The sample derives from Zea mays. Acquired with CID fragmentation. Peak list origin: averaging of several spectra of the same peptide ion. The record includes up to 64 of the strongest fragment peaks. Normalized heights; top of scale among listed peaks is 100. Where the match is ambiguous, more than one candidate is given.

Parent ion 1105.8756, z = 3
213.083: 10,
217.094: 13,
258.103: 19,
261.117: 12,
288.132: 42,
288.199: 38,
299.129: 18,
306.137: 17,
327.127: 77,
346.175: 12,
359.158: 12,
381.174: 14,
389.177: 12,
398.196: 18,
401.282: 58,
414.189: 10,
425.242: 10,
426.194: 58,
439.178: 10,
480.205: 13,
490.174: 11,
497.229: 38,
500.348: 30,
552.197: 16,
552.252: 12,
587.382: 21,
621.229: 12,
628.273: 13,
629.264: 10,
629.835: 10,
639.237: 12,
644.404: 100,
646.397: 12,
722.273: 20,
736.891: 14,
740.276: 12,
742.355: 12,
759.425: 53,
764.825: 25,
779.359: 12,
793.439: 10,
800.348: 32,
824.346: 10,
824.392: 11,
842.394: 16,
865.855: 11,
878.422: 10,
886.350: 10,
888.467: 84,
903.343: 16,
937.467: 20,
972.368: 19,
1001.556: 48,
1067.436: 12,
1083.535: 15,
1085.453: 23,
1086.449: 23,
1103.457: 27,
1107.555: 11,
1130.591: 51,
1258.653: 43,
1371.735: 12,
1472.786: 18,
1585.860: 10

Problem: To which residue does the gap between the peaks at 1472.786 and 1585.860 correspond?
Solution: Observed 113.074, residue mass 113.084, matched to leucine or isoleucine (L/I).

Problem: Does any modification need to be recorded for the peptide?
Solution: No, nothing to report.

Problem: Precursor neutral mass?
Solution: By the relation M = (m/z − 1.00728) × 3, M is 3314.605 Da.

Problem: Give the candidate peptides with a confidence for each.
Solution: FSAMDSTYSLPDNVAMLTLQELEDGSVLLR
Reliability: very strong, 99%
Other candidates: none in contention

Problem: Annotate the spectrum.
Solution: internal-PD = 213.08; b2-H2O = 217.09; internal-QE = 258.10; b3-H2O = 288.13; y2 = 288.20; b3 = 306.14; internal-PDN = 327.13; internal-MLT = 346.18; internal-DGSV = 359.16; y3 = 401.28; internal-PDNV = 426.19; internal-STYS = 439.18; internal-PDNVA = 497.23; y4 = 500.35; b5 = 552.20; y5 = 587.38; b6-H2O = 621.23; internal-PDNVAM = 628.27; y11(2+) = 629.84; b6 = 639.24; y6 = 644.40; b7-H2O = 722.27; y13(2+) = 736.89; b7 = 740.28; y7 = 759.43; y14(2+) = 793.44; y8 = 888.47; b8 = 903.34; b9-H2O = 972.37; y9 = 1001.56; b10-H2O = 1085.45; b10-H2O iso1 = 1086.45; b10 = 1103.46; y10 = 1130.59; y11 = 1258.65; y12 = 1371.74; y13 = 1472.79; y14 = 1585.86

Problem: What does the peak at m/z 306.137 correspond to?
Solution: The ion observed at m/z 306.137 is b3. It represents the first 3 residues (FSA), charge 1+.